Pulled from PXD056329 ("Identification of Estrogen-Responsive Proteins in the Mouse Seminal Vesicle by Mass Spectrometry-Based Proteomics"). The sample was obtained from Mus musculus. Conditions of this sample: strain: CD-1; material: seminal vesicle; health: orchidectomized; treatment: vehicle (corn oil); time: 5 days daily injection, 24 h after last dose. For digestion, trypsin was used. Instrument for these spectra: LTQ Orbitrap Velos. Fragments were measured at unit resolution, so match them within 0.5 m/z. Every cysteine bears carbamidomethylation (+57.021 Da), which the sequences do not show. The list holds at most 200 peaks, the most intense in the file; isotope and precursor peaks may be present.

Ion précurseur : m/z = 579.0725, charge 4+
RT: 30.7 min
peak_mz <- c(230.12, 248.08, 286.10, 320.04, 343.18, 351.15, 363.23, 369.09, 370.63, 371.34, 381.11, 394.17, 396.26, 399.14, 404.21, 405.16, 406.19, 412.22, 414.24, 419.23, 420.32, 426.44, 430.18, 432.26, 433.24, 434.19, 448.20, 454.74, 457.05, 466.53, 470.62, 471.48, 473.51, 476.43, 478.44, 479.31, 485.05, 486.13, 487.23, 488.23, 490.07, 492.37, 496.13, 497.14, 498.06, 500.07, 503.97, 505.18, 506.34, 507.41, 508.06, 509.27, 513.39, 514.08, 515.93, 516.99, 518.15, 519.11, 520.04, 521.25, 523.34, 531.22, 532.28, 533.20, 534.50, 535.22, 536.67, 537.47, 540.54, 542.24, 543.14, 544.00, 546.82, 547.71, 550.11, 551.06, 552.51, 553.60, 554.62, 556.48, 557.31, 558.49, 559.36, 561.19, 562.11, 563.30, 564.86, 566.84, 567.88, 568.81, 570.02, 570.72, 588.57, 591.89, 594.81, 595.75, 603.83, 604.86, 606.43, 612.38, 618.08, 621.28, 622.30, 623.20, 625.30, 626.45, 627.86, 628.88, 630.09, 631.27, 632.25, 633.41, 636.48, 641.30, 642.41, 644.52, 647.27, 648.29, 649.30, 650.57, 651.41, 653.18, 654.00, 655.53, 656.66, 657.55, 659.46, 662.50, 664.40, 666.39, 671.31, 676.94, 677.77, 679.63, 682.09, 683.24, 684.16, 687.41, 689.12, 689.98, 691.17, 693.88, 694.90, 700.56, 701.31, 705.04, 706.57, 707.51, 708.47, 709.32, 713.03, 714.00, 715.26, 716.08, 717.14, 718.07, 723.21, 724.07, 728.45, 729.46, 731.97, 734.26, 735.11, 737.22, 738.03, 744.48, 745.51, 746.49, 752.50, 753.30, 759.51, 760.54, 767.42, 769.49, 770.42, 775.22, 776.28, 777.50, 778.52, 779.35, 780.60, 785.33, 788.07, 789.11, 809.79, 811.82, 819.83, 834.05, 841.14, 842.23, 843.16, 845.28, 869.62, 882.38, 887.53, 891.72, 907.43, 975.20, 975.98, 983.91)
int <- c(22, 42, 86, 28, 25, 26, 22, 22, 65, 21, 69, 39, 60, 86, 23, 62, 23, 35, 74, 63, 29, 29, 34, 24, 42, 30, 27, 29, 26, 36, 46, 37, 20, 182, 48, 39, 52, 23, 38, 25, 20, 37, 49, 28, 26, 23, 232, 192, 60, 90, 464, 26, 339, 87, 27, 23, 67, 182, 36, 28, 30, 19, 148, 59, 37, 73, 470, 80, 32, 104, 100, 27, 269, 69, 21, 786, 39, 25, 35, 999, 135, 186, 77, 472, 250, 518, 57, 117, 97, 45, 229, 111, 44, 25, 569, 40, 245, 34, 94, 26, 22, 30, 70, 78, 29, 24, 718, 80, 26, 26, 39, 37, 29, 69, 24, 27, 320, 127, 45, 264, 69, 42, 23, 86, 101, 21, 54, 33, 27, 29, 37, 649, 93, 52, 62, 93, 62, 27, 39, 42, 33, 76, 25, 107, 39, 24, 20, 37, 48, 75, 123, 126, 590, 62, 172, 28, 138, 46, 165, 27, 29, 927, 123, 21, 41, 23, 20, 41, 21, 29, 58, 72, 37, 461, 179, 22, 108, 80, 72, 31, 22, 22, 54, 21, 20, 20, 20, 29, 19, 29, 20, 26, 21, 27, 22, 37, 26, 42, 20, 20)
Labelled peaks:
647.27	y7
776.28	y8
542.24	y11++
714.00	y14++
476.43	y14+++
519.11	y15+++
594.81	y17+++
627.86	y18+++
676.94	y19+++
715.26	y20+++
734.26	y21+++
286.10	b3
433.24	b4
532.28	b5
887.53	b8
769.49	b14++
556.48	b15+++
603.83	b17+++
533.20	b5 13C
648.29	y7 13C
Possible peptides: {"IGDFVVKKPM[+15.9949]VLGHEAAGTVTK": "99%"}
Modified residues: oxidation on M10
Formula: C104H173N27O30S
Intensity explained: 35%
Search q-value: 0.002
Protein: Sorbitol dehydrogenase (Sord, Q64442)
Location: 57-78
Measured neutral mass: 2312.261 Da